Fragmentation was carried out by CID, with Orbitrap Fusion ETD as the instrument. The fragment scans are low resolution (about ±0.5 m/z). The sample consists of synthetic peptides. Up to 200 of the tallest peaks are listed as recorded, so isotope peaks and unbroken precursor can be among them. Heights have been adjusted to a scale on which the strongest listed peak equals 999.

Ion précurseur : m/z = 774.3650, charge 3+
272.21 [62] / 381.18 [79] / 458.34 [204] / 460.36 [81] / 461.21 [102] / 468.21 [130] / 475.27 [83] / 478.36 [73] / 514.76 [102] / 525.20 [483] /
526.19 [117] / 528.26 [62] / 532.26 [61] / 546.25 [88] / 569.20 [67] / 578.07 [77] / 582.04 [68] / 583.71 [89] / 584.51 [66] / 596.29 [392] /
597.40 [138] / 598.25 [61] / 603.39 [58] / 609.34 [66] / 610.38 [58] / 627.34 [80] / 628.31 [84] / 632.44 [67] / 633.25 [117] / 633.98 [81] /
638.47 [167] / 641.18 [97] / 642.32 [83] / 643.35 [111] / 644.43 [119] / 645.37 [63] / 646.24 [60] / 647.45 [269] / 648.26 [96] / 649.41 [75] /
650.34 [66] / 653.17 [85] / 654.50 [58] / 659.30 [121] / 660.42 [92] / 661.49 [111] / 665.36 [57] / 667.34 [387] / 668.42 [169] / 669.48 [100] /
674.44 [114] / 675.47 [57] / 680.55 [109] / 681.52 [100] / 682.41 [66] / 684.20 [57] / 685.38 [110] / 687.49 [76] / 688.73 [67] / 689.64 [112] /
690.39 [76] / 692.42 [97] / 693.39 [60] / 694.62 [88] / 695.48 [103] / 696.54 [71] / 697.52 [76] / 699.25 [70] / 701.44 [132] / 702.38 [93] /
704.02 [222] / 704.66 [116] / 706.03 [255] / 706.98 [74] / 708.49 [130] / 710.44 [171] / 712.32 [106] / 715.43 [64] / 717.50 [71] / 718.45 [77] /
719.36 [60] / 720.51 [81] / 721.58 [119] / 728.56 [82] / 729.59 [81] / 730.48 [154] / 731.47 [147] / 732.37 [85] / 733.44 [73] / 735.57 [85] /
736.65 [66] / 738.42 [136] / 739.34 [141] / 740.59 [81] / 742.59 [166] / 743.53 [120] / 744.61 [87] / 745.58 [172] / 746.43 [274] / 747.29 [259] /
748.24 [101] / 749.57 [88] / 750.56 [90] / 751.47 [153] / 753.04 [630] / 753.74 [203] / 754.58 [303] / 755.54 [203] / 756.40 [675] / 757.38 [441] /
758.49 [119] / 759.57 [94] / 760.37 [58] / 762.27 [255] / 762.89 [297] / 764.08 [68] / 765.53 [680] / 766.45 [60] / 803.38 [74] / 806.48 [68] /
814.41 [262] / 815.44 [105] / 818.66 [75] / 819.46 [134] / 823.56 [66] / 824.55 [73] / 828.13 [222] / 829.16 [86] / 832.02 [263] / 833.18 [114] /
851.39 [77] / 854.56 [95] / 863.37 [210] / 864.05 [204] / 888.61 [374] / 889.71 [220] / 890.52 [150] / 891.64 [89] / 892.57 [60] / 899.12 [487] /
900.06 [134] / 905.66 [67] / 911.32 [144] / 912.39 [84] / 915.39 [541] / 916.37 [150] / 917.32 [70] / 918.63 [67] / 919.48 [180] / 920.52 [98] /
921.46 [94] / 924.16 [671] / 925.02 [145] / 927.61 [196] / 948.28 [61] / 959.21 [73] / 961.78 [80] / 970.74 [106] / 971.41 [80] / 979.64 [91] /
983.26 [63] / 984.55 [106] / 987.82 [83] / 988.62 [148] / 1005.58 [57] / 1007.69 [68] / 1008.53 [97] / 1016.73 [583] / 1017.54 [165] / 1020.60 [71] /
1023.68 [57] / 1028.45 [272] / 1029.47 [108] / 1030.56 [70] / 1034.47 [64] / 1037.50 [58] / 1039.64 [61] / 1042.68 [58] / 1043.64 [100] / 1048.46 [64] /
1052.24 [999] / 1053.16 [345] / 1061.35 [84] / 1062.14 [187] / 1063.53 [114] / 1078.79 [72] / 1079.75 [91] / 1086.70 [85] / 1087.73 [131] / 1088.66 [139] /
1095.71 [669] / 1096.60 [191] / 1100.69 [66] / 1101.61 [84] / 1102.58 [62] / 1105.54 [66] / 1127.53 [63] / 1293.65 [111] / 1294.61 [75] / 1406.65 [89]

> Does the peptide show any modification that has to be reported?
Yes, namely oxidation on M15 and oxidation on M21.

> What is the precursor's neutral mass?
Using (m/z − 1.00728) × 3, the mass is 2320.073 Da.

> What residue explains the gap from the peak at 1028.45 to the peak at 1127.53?
Spacing 99.08 -> valine (V), residue mass 99.07.

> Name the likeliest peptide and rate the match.
MSAGQALDHPWVITM(+15.99)AAGSSM(+15.99)K
Probability correct: 0.99

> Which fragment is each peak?
y3+ 381.18, y4+ 468.21, b5+ 475.27, y5+ 525.20, y5+ isotope 526.19, b6-H2O+ 528.26, b6+ 546.25, y6+ 596.29, y6+ isotope 597.40, b12++ 647.45, b7+ 659.30, y7+ 667.34, y7+ isotope 668.42, b13++ 704.02, y13++ 706.03, b14++ 754.58, b8-H2O+ 756.40, y14-H2O++ 765.53, y8+ 814.41, y8+ isotope 815.44, b15++ 828.13, y15++ 832.02, y16++ 888.61, b17++ 899.12, b9+ 911.32, b9+ isotope 912.39, y9+ 915.39, y9+ isotope 916.37, y17++ 924.16, b18++ 927.61, b10+ 1008.53, y19++ 1016.73, y10+ 1028.45, y10+ isotope 1029.47, y20++ 1052.24, y21++ 1095.71, y11+ 1127.53, b12+ 1293.65, b12+ isotope 1294.61, b13+ 1406.65

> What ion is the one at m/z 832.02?
The peak at m/z 832.02 belongs to y15++, i.e. the last 15 residues (DHPWVITMAAGSSMK), charge 2+.

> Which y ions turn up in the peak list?
y3, y4, y5, y6, y7, y8, y9, y10, y11, y13, y15, y16, y17, y19, y20 and y21.

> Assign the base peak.
Ion: y20++. m/z: 1052.24. Corresponds to the last 20 residues (AGQALDHPWVITMAAGSSMK), charge 2+.